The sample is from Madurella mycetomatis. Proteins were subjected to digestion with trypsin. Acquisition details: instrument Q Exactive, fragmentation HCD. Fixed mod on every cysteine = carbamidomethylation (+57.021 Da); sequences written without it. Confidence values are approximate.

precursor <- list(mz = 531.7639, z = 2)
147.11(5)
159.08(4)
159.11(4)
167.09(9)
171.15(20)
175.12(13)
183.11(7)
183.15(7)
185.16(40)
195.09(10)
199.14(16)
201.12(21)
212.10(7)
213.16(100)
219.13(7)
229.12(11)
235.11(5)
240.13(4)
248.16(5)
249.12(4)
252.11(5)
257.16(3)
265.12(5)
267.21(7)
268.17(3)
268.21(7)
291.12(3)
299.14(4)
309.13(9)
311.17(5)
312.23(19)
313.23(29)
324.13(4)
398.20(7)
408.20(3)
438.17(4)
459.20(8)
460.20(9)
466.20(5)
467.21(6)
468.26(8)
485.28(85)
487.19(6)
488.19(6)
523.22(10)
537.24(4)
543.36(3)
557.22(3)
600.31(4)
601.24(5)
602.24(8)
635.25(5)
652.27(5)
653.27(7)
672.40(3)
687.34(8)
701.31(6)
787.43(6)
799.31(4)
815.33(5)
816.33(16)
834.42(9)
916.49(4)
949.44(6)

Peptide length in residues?
Residues: 9.

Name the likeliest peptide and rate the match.
- LDFSDPNVR, 0.99

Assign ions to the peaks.
175.12: y1, 201.12: a2, 229.12: b2, 257.16: y2-NH3, 311.17: int. PNV, 468.26: y4-NH3, 485.28: y4, 600.31: y5, 687.34: y6, 834.42: y7, 949.44: y8